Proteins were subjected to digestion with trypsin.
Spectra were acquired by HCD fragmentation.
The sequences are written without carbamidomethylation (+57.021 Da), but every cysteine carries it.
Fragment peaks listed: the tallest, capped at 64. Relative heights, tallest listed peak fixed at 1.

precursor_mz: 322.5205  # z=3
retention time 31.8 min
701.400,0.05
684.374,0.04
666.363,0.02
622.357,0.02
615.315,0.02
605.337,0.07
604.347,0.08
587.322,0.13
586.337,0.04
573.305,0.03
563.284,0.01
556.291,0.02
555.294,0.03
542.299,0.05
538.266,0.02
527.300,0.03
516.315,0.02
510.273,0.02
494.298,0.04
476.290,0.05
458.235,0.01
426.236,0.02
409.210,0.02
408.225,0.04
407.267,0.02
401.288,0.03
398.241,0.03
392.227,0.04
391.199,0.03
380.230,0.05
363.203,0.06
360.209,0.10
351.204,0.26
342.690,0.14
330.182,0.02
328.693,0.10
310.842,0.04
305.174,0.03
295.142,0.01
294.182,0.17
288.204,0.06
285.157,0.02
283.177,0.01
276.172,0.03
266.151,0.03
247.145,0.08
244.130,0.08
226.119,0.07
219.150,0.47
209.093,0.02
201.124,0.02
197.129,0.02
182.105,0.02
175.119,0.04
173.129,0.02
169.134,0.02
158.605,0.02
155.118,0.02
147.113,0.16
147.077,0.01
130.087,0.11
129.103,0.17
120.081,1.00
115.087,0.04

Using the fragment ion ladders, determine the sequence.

The precursor is at m/z 322.5205, its charge is 3+, and its neutral mass is 964.540 Da.

For the y series, read from the C-terminus and start from water plus a proton (19.018):
y1 147.113: +128.095 = K
y2 294.182: +147.069 = F
y3 407.267: +113.085 = L/I
y4 494.298: +87.031 = S
y5 622.357: +128.059 = Q
Gap from the last y ion to MH+: 343.19 = residues not identified by this step

Together the steps give <gap 343.19>QSLFK, with each open stretch written as its mass. L is written for L/I.

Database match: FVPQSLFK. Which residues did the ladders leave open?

343.19: FVP, 343.190 by calculation
The peptide's calculated mass is 964.538 Da.

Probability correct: 0.99
Fragment matches:
* 120.08 = imm(F)
* 129.10 = y1-H2O+
* 130.09 = y1-NH3+
* 147.11 = y1+
* 169.13 = int VP-CO
* 173.13 = int SL-CO
* 197.13 = int VP
* 201.12 = int SL
* 219.15 = a2+
* 226.12 = int PQ
* 247.15 = b2+
* 276.17 = y2-H2O+
* 294.18 = y2+
* 351.20 = y6-H2O++
* 360.21 = y6++
* 407.27 = y3+
* 426.24 = int PQSL
* 476.29 = y4-H2O+
* 494.30 = y4+
* 573.31 = int PQSLF
* 604.35 = y5-H2O+
* 605.34 = y5-NH3+
* 622.36 = y5+
* 701.40 = y6-H2O+